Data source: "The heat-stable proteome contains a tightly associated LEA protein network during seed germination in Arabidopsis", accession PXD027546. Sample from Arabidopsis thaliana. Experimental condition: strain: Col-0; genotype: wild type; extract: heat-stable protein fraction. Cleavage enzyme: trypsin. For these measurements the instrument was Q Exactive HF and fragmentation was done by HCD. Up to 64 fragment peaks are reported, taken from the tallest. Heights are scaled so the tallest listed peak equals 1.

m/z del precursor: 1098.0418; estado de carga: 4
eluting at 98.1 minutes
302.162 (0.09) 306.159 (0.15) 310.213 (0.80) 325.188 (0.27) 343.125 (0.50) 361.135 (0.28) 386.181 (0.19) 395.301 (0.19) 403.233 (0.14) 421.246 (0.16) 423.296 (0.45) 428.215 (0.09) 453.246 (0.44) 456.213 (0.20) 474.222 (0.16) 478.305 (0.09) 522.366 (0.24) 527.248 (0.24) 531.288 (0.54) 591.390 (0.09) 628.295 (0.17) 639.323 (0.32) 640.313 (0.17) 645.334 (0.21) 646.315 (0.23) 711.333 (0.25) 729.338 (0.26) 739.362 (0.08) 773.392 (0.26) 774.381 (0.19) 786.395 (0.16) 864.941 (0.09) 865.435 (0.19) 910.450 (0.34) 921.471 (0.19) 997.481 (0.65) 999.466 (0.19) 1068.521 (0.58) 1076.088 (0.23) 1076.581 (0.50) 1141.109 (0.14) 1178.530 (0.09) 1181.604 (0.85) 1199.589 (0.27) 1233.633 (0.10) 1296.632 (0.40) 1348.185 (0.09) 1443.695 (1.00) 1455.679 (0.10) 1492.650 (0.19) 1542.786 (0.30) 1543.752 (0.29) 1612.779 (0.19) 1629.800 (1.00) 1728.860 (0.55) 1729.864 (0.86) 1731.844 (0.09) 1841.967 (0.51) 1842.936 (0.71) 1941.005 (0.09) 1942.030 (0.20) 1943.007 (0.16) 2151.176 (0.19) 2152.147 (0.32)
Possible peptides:
  SGDTIATTPGVAQWFYNDGQEPLVIVSVFDLASHQNQLDR - 0.99
Monoisotopic mass: 4388.1349 Da | Observed mass: 4388.138 Da | Order not fixed by the main ion series: S1-T4, A6-T7, T8-Q13, W14-E21, P22-L23, L38-R40
Peak annotations:
- int. PLV, 310.213
- int. PGVA, 325.188
- b4-H2O, 343.125
- b4, 361.135
- int. AQW, 386.181
- y3, 403.233
- int. PLVI, 423.296
- int. PGVAQ, 453.246
- b5-H2O, 456.213
- b5, 474.222
- int. PLVIV, 522.366
- b6-H2O, 527.248
- y4, 531.288
- b7-H2O, 628.295
- int. PGVAQW, 639.323
- y11-NH3(2+), 640.313
- y5, 645.334
- b7, 646.315
- b8-H2O, 729.338
- y6, 773.392
- y15(2+), 864.941
- y7, 910.450
- y16(2+), 921.471
- y8, 997.481
- y9, 1068.521
- y19(2+), 1076.088
- y19(2+) isotope, 1076.581
- y10, 1181.604
- b13, 1199.589
- y11, 1296.632
- y12, 1443.695
- y13, 1542.786
- y14-NH3, 1612.779
- y14, 1629.800
- y15, 1728.860
- y15 isotope, 1729.864
- y16, 1841.967
- y17, 1941.005
- y19, 2151.176